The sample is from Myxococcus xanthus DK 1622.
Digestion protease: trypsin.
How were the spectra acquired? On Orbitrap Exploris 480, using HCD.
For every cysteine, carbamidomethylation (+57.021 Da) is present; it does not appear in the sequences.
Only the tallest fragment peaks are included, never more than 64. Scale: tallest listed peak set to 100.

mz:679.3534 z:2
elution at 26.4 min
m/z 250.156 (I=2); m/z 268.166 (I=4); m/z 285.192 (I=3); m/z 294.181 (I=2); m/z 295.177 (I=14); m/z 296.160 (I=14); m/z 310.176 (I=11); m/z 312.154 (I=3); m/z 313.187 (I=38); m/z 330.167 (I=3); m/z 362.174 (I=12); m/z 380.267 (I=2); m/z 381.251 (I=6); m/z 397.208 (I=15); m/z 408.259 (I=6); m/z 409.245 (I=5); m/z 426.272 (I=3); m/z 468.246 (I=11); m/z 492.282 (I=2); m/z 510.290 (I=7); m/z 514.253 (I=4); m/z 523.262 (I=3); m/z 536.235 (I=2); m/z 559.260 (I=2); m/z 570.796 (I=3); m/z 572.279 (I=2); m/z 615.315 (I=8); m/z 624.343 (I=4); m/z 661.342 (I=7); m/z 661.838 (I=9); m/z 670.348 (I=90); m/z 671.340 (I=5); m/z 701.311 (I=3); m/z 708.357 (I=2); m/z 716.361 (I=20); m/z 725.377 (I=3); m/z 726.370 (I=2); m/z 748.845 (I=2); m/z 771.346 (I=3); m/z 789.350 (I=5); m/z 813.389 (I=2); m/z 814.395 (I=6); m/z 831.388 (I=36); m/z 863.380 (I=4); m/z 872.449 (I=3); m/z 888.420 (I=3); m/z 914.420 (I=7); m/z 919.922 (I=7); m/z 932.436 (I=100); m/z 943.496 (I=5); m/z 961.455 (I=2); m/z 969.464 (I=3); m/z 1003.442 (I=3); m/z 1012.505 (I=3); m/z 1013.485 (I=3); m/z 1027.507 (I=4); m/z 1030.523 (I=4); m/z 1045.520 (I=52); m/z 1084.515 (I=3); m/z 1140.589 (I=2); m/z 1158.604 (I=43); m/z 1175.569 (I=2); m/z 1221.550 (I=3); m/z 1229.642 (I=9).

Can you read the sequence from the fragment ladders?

Precursor m/z = 679.3534, charge = 2+, neutral mass = 1356.692 Da.

y ladder, read from the C-terminal end, beginning with water plus a proton (19.018):
y2 310.176: +291.158 = a gap that could be K + Y
y3 397.208: +87.032 = S
y4 468.246: +71.038 = A
y5 615.315: +147.069 = F
y6 716.361: +101.046 = T
y7 831.388: +115.027 = D
y8 932.436: +101.048 = T
y9 1045.520: +113.084 = L/I
y10 1158.604: +113.084 = L/I
y11 1229.642: +71.038 = A
Gap from the last y ion to MH+: 128.06 = Q

Take a proton (1.007) as the start and read the b series from the N-terminus:
b ion 313.187: +312.180 = a stretch that the mass alone does not identify
b ion 426.272: +113.085 = L/I

Result: QALLTDTFAS{291.158}, incomplete where a mass is shown. Any L could be I.

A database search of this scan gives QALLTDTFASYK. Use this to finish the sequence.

291.158 Da is YK, whose residues add up to 291.158.
Whole peptide: calculated 1356.693 Da, measured 1356.692.

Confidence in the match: 99%
Assignments: 310.176 y2; 397.208 y3; 468.246 y4; 615.315 y5; 716.361 y6; 831.388 y7; 932.436 y8; 1045.520 y9; 523.262 y9(2+); 1158.604 y10; 1229.642 y11; 313.187 b3; 426.272 b4; 914.420 y8-H2O; 1027.507 y9-H2O; 514.253 y9-H2O(2+); 1140.589 y10-H2O; 570.796 y10-H2O(2+); 295.177 b3-H2O; 296.160 b3-NH3; 408.259 b4-H2O; 409.245 b4-NH3; 510.290 b5-NH3; 725.377 b7-H2O; 726.370 b7-NH3; 872.449 b8-H2O; 943.496 b9-H2O; 1030.523 b10-H2O; 285.192 a3; 670.348 prec-H2O(2+); 312.154 internal LTD-H2O; 330.167 internal LTD
Further peaks fit a co-eluting peptide: EQRYPDVDAM[Oxidation]LEDFYK, charge 3, m/z 678.97; its peaks: 701.311 y5; 789.350 b6; 814.395 y6; 888.420 b7; 1003.442 b8